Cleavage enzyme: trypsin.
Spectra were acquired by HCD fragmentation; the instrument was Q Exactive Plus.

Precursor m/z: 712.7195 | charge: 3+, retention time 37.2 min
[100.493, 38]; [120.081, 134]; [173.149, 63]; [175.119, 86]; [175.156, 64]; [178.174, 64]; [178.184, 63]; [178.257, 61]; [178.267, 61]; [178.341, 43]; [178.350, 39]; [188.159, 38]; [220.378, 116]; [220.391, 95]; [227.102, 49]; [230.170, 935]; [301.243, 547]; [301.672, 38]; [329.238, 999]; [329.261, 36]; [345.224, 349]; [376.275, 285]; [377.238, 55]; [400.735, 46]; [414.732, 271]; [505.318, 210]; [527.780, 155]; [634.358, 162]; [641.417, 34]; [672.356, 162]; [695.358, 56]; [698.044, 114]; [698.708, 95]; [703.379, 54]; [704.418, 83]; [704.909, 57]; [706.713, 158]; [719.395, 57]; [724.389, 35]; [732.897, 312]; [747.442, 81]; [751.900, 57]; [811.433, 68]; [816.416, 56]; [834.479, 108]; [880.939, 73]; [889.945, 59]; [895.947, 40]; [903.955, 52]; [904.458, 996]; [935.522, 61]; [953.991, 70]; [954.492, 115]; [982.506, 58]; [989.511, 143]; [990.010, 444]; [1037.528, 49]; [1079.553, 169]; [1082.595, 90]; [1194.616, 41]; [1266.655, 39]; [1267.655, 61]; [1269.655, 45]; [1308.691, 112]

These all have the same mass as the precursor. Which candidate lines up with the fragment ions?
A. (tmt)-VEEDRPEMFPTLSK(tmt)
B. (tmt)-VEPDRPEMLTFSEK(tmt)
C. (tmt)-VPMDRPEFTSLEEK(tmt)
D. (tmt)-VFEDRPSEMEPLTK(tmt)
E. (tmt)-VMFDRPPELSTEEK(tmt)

Answer: C ((tmt)-VPMDRPEFTSLEEK(tmt)).

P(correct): 99%
Labelled peaks:
120.081	imm. F
227.102	int. PE
230.170	intact tag
301.243	a1
329.238	b1
376.275	y1
414.732	b5(2+)
505.318	y2
527.780	b7(2+)
634.358	y3
672.356	b4
695.358	b10(2+)
706.713	parent-18(3+)
724.389	y10-17(2+)
732.897	y10(2+)
747.442	y4
751.900	b11(2+)
811.433	b5-17
816.416	b12(2+)
834.479	y5
880.939	b13(2+)
895.947	y13-17(2+)
904.458	y13(2+)
935.522	y6
1037.528	b7-17
1082.595	y7
1194.616	y8-17
1308.691	y9